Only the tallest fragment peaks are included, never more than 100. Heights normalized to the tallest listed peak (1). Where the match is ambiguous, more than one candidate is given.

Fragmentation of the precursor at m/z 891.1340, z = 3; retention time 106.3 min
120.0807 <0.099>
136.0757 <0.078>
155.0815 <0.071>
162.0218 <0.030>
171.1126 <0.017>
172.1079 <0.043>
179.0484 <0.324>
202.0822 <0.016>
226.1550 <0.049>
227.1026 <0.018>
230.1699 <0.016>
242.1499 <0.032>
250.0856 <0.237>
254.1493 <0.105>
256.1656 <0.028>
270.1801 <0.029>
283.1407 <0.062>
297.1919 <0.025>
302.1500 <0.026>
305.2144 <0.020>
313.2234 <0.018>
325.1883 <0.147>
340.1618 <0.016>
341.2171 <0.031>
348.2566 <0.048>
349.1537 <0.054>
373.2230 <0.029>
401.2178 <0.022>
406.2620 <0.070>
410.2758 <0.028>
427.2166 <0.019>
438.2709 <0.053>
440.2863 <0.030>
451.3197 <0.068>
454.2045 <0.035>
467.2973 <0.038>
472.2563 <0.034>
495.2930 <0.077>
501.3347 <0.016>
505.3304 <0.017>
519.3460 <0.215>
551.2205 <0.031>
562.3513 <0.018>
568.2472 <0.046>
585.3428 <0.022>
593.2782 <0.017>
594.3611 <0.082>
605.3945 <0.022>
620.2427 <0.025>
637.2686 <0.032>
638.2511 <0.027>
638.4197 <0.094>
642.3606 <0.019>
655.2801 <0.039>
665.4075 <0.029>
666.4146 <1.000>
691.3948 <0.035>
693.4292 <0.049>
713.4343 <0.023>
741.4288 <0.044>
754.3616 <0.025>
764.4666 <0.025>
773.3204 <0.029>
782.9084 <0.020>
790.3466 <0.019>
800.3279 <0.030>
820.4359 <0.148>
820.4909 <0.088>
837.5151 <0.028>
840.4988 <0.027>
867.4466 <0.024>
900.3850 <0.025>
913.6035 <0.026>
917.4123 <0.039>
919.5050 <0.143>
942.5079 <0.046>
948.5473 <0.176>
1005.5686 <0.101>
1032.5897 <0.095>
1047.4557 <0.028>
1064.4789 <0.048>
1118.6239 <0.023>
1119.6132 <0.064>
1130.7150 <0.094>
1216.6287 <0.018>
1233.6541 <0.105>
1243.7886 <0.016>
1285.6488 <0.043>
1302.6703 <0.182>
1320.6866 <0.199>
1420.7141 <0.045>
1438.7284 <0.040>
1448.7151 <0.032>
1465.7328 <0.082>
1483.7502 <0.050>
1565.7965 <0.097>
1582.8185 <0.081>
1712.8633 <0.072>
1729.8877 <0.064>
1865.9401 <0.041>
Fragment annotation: 120.0807 F immonium, 136.0757 Y immonium, 155.0815 PG internal, 171.1126 VA internal, 179.0484 y1+, 202.0822 NS internal, 242.1499 ALG internal, 250.0856 y2+, 254.1493 PGV internal, 256.1656 GVV internal, 270.1801 LGV internal, 283.1407 PGQ internal, 302.1500 FPG internal, 305.2144 whole tag, 325.1883 PGVA internal, 340.1618 PGQG internal, 341.2171 GVAL internal, 349.1537 y3+, 401.2178 VFPG internal, 406.2620 b1+, 438.2709 PGVAL internal, 454.2045 PGQGN internal, 495.2930 PGVALG internal, 501.3347 b2-H2O+, 519.3460 b2+, 568.2472 PGQGNN internal, 638.4197 a3+, 666.4146 b3+, 820.4909 b5+, 942.5079 y10+, 948.5473 b6+, 1005.5686 b7+, 1119.6132 b8+, 1216.6287 b9-NH3+, 1233.6541 b9+, 1302.6703 b10-H2O+, 1320.6866 b10+, 1438.7284 y14+, 1465.7328 b11-H2O+, 1483.7502 b11+, 1565.7965 b12-NH3+, 1582.8185 b12+, 1712.8633 b13-NH3+, 1729.8877 b13+, 1865.9401 b15-H2O+
Leading candidate: (tmtpro)-TLFPGQGNNSYVFPGVALGVVAC(cam)
Estimated probability: 99%
Close rivals: none found
Elemental formula: C116[13C]7H188N28[15N]2O34S
Theoretical neutral mass: 2670.3800 Da
Matched intensity: 69%
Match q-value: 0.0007
Protein: NADP-dependent malic enzyme (Me1, P13697)
Protein positions: 446-468
Peptide ends: one end was not made by the enzyme
Residues the ladder does not order: P4-G5, P14-V20

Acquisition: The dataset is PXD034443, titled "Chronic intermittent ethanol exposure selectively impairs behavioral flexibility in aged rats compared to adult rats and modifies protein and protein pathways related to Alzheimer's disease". The sample was taken from Rattus norvegicus. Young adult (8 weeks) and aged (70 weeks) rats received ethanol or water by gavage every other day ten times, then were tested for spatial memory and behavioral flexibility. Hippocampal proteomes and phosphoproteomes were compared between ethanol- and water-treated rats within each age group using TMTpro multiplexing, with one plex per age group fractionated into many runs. Sample details: material: hippocampus; time: young adult (8 weeks old at start); tmt mix: ethanol gavage and water gavage rats; fraction: 18. The proteins were cleaved with trypsin. Instrument for these spectra: Q Exactive HF.